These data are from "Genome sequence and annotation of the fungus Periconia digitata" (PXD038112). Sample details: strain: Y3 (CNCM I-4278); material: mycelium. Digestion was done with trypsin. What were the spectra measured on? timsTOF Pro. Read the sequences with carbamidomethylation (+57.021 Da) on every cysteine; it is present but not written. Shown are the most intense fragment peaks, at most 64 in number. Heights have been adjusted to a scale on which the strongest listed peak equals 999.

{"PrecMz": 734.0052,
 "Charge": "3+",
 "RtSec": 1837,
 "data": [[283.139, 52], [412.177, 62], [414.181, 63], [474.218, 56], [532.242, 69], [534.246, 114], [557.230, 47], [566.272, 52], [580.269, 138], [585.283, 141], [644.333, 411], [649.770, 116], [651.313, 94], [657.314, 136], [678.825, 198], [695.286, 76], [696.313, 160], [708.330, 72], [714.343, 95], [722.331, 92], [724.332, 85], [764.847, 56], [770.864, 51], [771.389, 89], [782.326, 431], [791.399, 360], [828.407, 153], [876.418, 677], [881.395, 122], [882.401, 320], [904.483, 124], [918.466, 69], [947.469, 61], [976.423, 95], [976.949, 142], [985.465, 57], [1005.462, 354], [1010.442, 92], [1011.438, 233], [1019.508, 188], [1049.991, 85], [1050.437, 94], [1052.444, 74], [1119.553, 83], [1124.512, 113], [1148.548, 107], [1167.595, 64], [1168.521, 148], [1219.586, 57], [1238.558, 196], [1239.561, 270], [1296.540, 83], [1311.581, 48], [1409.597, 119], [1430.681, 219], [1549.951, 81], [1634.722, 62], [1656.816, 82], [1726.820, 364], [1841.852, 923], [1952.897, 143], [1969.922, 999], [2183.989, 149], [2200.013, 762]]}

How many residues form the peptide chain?
Length: 22 residues.

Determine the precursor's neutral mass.
The value is 2198.994 Da, the product of (m/z − 1.00728) and 3.

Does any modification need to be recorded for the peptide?
None to report.

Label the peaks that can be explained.
y8+ 644.333
y9+ +F 791.399
y10+ +L 904.483
y11+ +D 1019.508
y12+ +E 1148.548
y13+ +A 1219.586
y14++ +H 678.825
y15++ +A 714.343
y17++ +DL 828.407
y18+ +A 1726.820
y19+ +D 1841.852
y20+ +Q 1969.922
y20++ 985.465
y21++ +E 1049.991
b10+ 1052.444
b12+ +ED 1296.540
b13+ +L 1409.597
y12-NH3++ 566.272
y20-NH3+ 1952.897
y20-NH3++ 976.949
b13-H2O++ 696.313
precursor+ 2200.013

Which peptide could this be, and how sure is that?
TEQDADLAHAEDLFGGAASGPK (99%)
Probable co-eluting peptide: NIDLEVSDEEFR/2 at m/z 733.34, with y4+ 580.269, b5+ 585.283, y6+ 782.326, y7+ 881.395, y8+ 1010.442